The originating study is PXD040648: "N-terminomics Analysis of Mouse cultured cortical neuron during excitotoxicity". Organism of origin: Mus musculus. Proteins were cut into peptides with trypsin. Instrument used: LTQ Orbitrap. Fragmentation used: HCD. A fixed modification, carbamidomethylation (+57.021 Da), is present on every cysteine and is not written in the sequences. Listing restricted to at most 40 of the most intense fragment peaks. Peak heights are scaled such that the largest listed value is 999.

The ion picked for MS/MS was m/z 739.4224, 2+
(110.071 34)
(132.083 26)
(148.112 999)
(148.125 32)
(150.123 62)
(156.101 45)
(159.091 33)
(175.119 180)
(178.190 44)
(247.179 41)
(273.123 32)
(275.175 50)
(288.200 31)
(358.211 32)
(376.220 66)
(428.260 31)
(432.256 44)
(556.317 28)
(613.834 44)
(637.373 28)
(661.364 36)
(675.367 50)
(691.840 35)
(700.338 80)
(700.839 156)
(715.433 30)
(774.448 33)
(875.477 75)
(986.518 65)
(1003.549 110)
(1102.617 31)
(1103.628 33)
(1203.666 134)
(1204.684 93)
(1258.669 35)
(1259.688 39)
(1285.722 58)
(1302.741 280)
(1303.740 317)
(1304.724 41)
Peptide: (+28.03)-FVTVQTISGTGALR
Certainty: 90%
Alternatives: -
Mods: dimethylation on the N-terminus
Elemental formula: C66H112N18O20
Calculated monoisotopic mass: 1476.8300 Da
Mass error: +0.1 ppm
Intensity explained: 70%
Backbone bonds with an ion: 8 of 13
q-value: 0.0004
Species: Mus musculus
Matched peaks: y1 (175.119); y2 (288.200); y7 (661.364); y8 (774.448); y10 (1003.549); y11 (1102.617); y12 (1203.666); y13 (1302.741); b2 (275.175); b3 (376.220); b13 (1303.740); y6-H2O (556.317); y10-NH3 (986.518); b3-H2O (358.211); b13-H2O (1285.722); a1 (148.112); a2 (247.179); y11 iso1 (1103.628)